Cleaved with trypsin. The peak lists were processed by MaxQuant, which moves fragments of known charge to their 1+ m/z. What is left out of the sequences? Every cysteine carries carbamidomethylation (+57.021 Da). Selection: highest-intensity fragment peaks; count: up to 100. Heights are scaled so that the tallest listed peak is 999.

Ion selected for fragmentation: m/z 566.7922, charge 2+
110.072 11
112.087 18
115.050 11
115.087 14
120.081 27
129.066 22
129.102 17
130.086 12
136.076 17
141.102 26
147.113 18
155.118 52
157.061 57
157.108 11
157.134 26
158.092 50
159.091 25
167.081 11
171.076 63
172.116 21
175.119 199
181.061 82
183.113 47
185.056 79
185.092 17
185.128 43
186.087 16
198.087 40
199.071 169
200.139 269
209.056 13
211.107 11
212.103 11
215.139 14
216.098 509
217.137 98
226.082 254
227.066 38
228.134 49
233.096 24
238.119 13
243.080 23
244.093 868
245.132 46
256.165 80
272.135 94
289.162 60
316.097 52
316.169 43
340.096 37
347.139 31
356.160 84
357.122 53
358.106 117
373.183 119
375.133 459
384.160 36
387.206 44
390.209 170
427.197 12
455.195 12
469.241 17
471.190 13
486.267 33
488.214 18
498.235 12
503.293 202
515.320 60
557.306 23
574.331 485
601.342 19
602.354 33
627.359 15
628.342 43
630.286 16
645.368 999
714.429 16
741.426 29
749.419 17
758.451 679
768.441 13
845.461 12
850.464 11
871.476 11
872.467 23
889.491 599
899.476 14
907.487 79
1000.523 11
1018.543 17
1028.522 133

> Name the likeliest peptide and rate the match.
NEMLAAITNR (0.85); NEMLAALTNR (0.10)
These differ only by I and L, which have the same mass.

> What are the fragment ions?
112.09 imm(R-NH3)
157.11 y1-H2O
157.13 internal-LA-CO
158.09 y1-NH3
175.12 y1
185.13 internal-LA
215.14 internal-IT
216.10 a2
217.14 internal-ML-CO
226.08 b2-H2O
227.07 b2-NH3
244.09 b2
245.13 internal-ML
256.17 internal-LAA
272.14 y2-NH3
289.16 y2
316.17 internal-MLA
347.14 a3
357.12 b3-H2O
358.11 b3-NH3
373.18 y3-NH3
375.13 b3
387.21 internal-MLAA
390.21 y3
471.19 b4-NH3
486.27 y4-NH3
488.21 b4
503.29 y4
557.31 y5-NH3
574.33 y5
627.36 y6-H2O
628.34 y6-NH3
630.29 b6
645.37 y6
741.43 y7-NH3
758.45 y7
871.48 y8-H2O
872.47 y8-NH3
889.49 y8
1000.52 y9-H2O
1018.54 y9

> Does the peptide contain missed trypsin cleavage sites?
It has none.